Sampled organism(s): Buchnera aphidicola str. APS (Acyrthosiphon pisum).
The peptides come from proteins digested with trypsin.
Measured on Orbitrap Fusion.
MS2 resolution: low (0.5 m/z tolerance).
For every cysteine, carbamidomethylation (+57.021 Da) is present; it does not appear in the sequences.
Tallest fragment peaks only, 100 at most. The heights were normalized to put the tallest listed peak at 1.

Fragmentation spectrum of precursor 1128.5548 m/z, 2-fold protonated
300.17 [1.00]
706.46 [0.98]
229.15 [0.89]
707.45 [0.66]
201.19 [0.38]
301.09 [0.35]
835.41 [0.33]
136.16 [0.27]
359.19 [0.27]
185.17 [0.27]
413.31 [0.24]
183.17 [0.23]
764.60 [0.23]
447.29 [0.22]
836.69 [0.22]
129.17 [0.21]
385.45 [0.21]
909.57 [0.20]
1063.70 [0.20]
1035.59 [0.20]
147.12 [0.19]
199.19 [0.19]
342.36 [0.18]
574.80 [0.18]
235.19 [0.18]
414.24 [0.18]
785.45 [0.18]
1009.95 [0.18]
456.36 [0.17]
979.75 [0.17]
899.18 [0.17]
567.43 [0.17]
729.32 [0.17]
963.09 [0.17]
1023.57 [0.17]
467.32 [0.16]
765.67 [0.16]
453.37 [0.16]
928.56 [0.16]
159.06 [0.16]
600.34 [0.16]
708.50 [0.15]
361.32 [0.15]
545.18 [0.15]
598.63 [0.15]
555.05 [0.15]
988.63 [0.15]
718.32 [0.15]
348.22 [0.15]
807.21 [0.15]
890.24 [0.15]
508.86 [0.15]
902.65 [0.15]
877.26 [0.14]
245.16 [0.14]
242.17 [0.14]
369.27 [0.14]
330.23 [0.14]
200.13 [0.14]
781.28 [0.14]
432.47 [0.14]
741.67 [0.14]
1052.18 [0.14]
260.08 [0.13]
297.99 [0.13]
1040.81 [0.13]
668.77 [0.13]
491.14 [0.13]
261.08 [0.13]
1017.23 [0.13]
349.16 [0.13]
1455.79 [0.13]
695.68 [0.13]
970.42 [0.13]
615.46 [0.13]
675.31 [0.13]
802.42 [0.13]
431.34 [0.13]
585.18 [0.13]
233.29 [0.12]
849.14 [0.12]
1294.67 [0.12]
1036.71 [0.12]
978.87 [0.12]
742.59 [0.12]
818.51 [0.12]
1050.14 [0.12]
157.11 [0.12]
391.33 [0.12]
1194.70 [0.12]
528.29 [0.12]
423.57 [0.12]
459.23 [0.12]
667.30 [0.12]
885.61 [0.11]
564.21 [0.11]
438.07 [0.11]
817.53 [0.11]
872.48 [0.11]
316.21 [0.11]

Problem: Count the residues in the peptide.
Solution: A total of 22 residues.

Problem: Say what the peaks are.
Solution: 147.12: y1 +K; 260.08: y2 +L; 359.19: y3 +V; 706.46: y6 +PSY; 835.41: y7 +E; 1035.59: y9 +SL; 1294.67: y12 +TSA; 229.15: b2 +DL; 300.17: b3 +A; 413.31: b4 +I; 802.42: b9; 129.17: y1-H2O; 242.17: y2-H2O; 201.19: a2; 136.16: Imm-Y; 1036.71: y9 M+1

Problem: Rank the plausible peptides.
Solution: DLAISSGSACTSASLEPSYVLK (prob. 0.99)